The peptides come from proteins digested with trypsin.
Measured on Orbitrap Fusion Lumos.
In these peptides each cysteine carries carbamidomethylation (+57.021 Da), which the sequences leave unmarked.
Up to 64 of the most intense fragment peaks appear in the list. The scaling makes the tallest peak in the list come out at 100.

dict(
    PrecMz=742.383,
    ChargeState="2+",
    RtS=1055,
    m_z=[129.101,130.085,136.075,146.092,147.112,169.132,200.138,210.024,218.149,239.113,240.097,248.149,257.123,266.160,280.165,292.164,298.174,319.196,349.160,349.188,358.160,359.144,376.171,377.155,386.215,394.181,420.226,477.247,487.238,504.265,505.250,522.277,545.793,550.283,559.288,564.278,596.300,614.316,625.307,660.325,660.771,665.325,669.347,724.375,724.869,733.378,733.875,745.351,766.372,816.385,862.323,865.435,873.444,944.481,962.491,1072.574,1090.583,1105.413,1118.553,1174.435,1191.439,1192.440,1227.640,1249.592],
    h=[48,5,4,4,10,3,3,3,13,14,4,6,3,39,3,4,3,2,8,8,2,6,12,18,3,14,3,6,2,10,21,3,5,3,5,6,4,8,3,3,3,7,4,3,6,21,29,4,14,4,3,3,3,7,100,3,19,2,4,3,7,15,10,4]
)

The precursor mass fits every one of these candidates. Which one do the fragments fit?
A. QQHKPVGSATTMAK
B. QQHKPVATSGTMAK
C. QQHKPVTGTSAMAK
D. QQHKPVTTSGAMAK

The peptide is QQHKPVTTSGAMAK (D). Matched ions (b and y): 13 for A, 13 for B, 15 for C and 17 for D.

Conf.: 99%
Fragment ions: y1-H2O = 129.101, y1-NH3 = 130.085, y1 = 147.112, y2-H2O = 200.138, y2 = 218.149, b2-H2O = 239.113, b2-NH3 = 240.097, b2 = 257.123, HK internal = 266.160, PVT-H2O internal = 280.165, PVT internal = 298.174, y3 = 349.188, b3-H2O = 376.171, b3-NH3 = 377.155, b3 = 394.181, y4 = 420.226, y5 = 477.247, b9 2+ = 504.265, b4-NH3 = 505.250, b4 = 522.277, y11 2+ = 545.793, b11-H2O 2+ = 559.288, y6 = 564.278, b13-H2O 2+ = 660.325, y7 = 665.325, y13-H2O 2+ = 669.347, prec-H2O 2+ = 733.378, prec-NH3 2+ = 733.875, y8 = 766.372, y9 = 865.435, y10-H2O = 944.481, y10 = 962.491, y11-H2O = 1072.574, y11 = 1090.583, b11-NH3 = 1118.553, y12 = 1227.640, b12-NH3 = 1249.592